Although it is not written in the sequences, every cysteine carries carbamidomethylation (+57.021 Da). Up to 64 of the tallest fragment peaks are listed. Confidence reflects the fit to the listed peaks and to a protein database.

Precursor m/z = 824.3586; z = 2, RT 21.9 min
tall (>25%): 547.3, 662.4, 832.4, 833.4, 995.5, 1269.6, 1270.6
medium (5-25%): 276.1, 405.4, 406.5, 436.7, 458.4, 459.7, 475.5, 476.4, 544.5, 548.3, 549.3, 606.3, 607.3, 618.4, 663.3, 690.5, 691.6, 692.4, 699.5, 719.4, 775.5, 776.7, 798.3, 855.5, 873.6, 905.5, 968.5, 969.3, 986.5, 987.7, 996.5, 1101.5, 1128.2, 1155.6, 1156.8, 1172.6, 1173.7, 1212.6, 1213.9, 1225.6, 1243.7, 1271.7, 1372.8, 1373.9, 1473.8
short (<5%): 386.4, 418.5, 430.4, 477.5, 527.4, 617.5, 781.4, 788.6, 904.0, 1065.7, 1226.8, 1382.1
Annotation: 662.4 is y_6; 1269.6 is y_12; 832.4 is y_8; 995.5 is y_9; 833.4 is y_8 M+1; 547.3 is y_5; 1270.6 is y_12 M+1; 775.5 is y_7; 476.4 is y_4; 1155.6 is y_10; 1212.6 is y_11; 986.5 is b_9; 996.5 is y_9 M+1; 699.5 is y_13(2+); 405.4 is y_3; 276.1 is y_2; 1101.5 is b_10; 798.3 is b_7-H2O; 663.3 is y_6 M+1; 968.5 is b_9-H2O; 1156.8 is y_10 M+1; 690.5 is y_13-H2O(2+); 855.5 is b_8-H2O; 548.3 is y_5 M+1; 1243.7 is b_12; 1473.8 is b_14; 987.7 is b_9 M+1; 1225.6 is b_12-H2O; 776.7 is y_7 M+1; 1172.6 is b_11; 406.5 is y_3 M+1; 458.4 is y_4-H2O; 477.5 is y_4 M+1
Peptide call: SYQGGCYGIDAAETR
How sure: 0.99
Modified residues: only the fixed ones | Calculated monoisotopic mass: 1646.6995 Da | Mass error: +1.9 ppm | Explained intensity: 79%

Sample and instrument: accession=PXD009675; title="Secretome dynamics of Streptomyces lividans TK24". Material from Streptomyces lividans TK24 was analysed. The study follows how the secreted proteome of Streptomyces lividans TK24 changes with growth medium and growth phase. Cultures were grown in minimal medium, minimal medium with casamino acids, nutrient broth or phage medium. Culture supernatants were sampled in mid-log, late-log and stationary phase, with biological replicates. Sample conditions: strain: TK24; material: culture supernatant (secretome); medium: minimal medium; time: late-log exponential phase; method: in-solution digestion. Digested with trypsin. Tandem mass spectra were obtained by CID. The fragment scans are low resolution (about ±0.5 m/z).